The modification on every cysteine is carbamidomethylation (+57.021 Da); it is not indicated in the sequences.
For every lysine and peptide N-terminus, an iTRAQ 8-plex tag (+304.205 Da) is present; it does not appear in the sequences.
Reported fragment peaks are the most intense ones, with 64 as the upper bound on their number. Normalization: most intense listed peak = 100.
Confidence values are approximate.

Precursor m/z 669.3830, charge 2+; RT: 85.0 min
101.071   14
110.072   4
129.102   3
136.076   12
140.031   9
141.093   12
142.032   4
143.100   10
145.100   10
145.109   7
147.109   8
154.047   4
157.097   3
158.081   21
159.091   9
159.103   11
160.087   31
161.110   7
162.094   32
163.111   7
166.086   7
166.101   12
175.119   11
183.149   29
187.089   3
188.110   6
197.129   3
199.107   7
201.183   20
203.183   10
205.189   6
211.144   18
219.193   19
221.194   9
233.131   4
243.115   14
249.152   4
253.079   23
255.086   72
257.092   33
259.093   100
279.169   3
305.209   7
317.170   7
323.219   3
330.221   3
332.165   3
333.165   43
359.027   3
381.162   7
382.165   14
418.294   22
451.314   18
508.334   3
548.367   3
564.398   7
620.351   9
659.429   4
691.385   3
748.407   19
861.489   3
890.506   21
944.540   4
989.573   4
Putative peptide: LSDAGITPLF
Confidence: 85%
Modifications: only the fixed ones
Molecular formula: C55[13C]7H100N13[15N]O18
Precursor mass error: -2.3 ppm
Cleavages seen: 7 of 9
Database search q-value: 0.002
Protein: Collagen alpha-3(VI) chain (COL6A3, P12111)
Position in protein: 2533-2542
Precursor neutral mass: 1336.751 Da
Peptide ends: one end was not made by the enzyme
Annotation: 418.294 = b1 | 748.407 = b5 | 620.351 = b3 | 166.086 = y1 | 305.209 = tag ion | 944.540 = b7-H2O | 279.169 = y2 | 861.489 = b6 | 691.385 = b4

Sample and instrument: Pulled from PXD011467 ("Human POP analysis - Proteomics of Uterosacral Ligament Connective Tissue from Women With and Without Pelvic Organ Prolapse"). The origin of the sample is Homo sapiens. Experimental condition: material: uterosacral ligament connective tissue. Peptides were produced with trypsin as the protease. MS instrument: Q Exactive.